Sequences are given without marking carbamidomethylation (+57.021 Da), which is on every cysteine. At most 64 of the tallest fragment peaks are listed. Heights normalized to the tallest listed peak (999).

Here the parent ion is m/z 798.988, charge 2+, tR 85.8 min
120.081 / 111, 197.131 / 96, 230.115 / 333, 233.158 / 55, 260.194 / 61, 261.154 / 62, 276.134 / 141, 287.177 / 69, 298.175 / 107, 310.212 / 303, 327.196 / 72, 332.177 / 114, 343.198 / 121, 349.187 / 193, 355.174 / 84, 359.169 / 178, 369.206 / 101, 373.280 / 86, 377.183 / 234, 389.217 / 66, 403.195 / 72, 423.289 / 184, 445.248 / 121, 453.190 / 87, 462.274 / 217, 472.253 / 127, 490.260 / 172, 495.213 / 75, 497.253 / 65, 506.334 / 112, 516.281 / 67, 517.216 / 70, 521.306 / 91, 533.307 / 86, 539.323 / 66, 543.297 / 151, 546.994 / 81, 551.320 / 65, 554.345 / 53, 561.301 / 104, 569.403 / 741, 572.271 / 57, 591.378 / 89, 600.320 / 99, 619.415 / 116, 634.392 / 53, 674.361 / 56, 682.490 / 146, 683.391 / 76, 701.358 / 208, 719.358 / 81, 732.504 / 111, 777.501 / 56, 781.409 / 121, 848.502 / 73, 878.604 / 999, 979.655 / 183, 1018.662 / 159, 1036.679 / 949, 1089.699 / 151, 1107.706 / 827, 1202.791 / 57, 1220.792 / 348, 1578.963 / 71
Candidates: {"TGAFLAGTPVLPVILK": 0.99}
Mods: none
Elemental formula: C77H129N17O19
Monoisotopic mass: 1595.9651 Da
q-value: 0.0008
Observed mass: 1595.961 Da
Stretches of unproven order: T1-A3, P9-V10, P12-V13, L15-K16
Peak annotations: 120.08 immonium F, 230.12 b3, 260.19 y2, 276.13 internal GAF, 298.18 internal TPV, 310.21 internal PVL, 343.20 internal LAGT, 349.19 a4, 359.17 b4-H2O, 373.28 y3, 377.18 b4, 389.22 internal GAFL, 472.25 b5-H2O, 490.26 b5, 506.33 internal PVLPV, 533.31 a6, 543.30 b6-H2O, 561.30 b6, 569.40 y5, 600.32 b7-H2O, 619.42 internal PVLPVI, 682.49 y6, 701.36 b8-H2O, 719.36 b8, 878.60 y8, 979.66 y9, 1018.66 y10-H2O, 1036.68 y10, 1089.70 y11-H2O, 1107.71 y11, 1202.79 y12-H2O, 1220.79 y12

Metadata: Species: Arabidopsis thaliana. The sample: material: leaf lipid droplets. Digestion was done with trypsin. Acquisition instrument: TripleTOF 5600.